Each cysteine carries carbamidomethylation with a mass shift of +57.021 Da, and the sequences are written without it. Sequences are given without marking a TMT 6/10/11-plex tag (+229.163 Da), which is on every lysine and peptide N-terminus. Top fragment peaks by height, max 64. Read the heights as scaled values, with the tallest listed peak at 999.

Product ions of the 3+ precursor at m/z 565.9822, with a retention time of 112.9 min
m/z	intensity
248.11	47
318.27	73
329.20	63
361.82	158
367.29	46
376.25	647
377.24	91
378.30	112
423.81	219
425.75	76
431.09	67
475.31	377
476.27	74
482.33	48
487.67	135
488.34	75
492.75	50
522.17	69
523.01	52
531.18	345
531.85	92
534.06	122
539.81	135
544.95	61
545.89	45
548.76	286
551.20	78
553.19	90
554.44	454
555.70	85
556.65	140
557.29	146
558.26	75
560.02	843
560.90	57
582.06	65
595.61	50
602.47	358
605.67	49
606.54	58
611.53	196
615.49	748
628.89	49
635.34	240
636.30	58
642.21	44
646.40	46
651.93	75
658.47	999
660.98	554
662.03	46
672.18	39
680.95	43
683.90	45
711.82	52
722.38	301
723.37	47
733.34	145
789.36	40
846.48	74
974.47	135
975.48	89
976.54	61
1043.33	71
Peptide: VPFCLQSCVK (0.90); or EQPHQNPYPK (0.05)
Different peptides fit this precursor.
Error: -0.3 ppm; Matched intensity: 52%; Cleavages seen: 7 of 9; Observed mass: 1694.925 Da; Stretches of unproven order: P2-C4
Marked peaks (first sequence): 318.27 is y(3)²⁺ | 329.20 is b(1) | 361.82 is y(4)²⁺ | 376.25 is y(1) | 377.24 is y(1) isotope | 423.81 is b(5)²⁺ | 425.75 is y(5)²⁺ | 475.31 is y(2) | 476.27 is y(2) isotope | 482.33 is y(6)²⁺ | 487.67 is b(6)²⁺ | 531.18 is b(7)²⁺ | 560.02 is prec-H2O³⁺ | 602.47 is b(8)-H2O²⁺ | 611.53 is b(8)²⁺ | 635.34 is y(3) | 636.30 is y(3) isotope | 660.98 is b(9)²⁺ | 722.38 is y(4) | 723.37 is y(4) isotope | 733.34 is b(4) | 846.48 is b(5) | 974.47 is b(6) | 975.48 is b(6) isotope

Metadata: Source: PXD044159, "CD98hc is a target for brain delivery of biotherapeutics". The sample derives from Homo sapiens. Digestion protease: trypsin. MS instrument: Orbitrap Fusion | fragmentation: CID. Expect fragment mass errors of up to 0.5 m/z.